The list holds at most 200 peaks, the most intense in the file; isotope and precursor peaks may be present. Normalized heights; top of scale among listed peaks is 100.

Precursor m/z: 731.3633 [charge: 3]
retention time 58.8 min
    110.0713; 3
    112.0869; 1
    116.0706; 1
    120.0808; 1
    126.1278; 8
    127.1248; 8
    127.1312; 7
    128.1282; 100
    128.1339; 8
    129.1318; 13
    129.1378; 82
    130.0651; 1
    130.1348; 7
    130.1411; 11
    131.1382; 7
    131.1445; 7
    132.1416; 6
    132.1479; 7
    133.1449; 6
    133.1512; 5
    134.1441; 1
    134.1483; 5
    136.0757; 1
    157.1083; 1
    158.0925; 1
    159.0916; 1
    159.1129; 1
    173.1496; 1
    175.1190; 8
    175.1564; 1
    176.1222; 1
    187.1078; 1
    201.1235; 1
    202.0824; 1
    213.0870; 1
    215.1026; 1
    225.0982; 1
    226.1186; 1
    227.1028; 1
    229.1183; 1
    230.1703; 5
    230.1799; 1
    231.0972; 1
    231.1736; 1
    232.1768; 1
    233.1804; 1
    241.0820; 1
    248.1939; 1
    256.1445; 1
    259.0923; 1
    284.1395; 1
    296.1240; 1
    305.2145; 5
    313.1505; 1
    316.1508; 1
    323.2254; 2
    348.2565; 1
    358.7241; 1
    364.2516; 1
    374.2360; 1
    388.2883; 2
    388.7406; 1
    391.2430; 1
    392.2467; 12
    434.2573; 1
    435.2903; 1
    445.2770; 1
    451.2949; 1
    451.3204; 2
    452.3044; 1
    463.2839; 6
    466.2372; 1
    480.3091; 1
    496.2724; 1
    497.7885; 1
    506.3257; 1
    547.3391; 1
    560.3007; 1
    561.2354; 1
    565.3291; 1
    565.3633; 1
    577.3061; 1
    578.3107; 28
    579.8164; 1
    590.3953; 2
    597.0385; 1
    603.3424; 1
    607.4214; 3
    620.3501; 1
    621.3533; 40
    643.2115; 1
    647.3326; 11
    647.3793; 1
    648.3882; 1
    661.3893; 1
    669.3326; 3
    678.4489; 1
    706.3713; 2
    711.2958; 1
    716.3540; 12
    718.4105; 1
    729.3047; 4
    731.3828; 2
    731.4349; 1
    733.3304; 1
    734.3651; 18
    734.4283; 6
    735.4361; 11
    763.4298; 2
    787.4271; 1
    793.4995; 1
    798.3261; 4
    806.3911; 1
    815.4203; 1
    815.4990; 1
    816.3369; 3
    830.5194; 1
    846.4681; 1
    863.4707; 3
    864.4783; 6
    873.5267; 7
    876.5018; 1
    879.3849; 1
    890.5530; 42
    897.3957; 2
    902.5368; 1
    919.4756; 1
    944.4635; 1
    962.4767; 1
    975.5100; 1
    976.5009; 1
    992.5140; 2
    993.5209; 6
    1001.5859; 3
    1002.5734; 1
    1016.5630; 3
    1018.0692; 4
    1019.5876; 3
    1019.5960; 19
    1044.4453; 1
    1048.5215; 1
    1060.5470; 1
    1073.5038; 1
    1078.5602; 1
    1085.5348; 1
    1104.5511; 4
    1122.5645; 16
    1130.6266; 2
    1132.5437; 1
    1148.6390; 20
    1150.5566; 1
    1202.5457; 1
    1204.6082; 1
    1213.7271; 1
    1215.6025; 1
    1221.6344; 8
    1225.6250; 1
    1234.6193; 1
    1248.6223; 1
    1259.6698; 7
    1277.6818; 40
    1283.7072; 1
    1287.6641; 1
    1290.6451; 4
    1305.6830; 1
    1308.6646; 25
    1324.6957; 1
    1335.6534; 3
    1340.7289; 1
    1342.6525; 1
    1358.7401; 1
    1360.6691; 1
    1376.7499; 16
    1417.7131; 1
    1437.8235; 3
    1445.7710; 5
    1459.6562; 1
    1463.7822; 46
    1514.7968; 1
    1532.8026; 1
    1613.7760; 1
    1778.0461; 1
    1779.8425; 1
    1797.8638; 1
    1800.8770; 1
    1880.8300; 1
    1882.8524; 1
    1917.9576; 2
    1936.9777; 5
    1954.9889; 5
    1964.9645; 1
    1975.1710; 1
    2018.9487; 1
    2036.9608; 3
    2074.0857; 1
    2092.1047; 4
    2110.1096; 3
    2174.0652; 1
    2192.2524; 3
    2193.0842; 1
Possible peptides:
* [TMTpro]-SADC[Trioxidation]SVEEEPWK[TMTpro]R (high, 90%)
Modifications: a TMTpro tag on the N-terminus, trioxidation on C4 and a TMTpro tag on K12
Calculated monoisotopic mass: 2191.0712 Da
Mass error: -1.4 ppm
Explained intensity: 66%
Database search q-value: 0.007
Measured neutral mass: 2191.068 Da
Order not shown by the fragments: none
Annotated peaks: 128.13 (reporter ion), 129.14 (reporter ion), 1463.78 (y9), 890.55 (y4), 1277.68 (y7), 578.31 (b3), 1148.64 (y6), 1019.60 (y5), 1376.75 (y8), 129.13 (reporter ion), 392.25 (b1), 130.14 (reporter ion), 175.12 (y1), 126.13 (reporter ion), 127.12 (reporter ion), 128.13 (reporter ion), 127.13 (reporter ion), 131.14 (reporter ion), 131.14 (reporter ion), 130.13 (reporter ion), 132.15 (reporter ion), 873.53 (y4-NH3), 1259.67 (y7-H2O), 463.28 (b2), 132.14 (reporter ion), 133.14 (reporter ion), 305.21 (cleaved tag), 1445.77 (y9-H2O), 134.15 (reporter ion), 133.15 (reporter ion), 729.30 (b4), 798.33 (b5-H2O), 1001.59 (y5-H2O), 816.34 (b5), 607.42 (y2), 1130.63 (y6-H2O), 897.40 (b6-H2O), 590.40 (y2-NH3), 445.28 (b2-H2O), 259.09 (int(EE)), 711.30 (b4-H2O), 159.11 (int(SV-CO)), 364.25 (a1), 793.50 (y3), 435.29 (a2), 1358.74 (y8-H2O), 227.10 (int(EP)), 1002.57 (y5-NH3), 112.09 (R-NH3 immonium), 201.12 (int(VE-CO)), 1044.45 (b7), 560.30 (b3-H2O), 187.11 (int(SV)), 158.09 (y1-NH3), 284.14 (int(PW)), 256.14 (int(PW-CO)), 241.08 (int(EE-H2O)), 159.09 (W immonium), 176.12 (y1 M+1), 388.74 (y3-NH3^2+), 316.15 (int(SVE)), 157.11 (y1-H2O), 229.12 (int(VE)), 134.14 (reporter ion), 231.10 (int(EE-CO))

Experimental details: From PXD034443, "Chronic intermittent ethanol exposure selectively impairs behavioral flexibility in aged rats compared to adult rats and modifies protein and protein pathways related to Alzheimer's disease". In terms of species, the sample is from Rattus norvegicus. For digestion, trypsin was used. MS used: Q Exactive HF.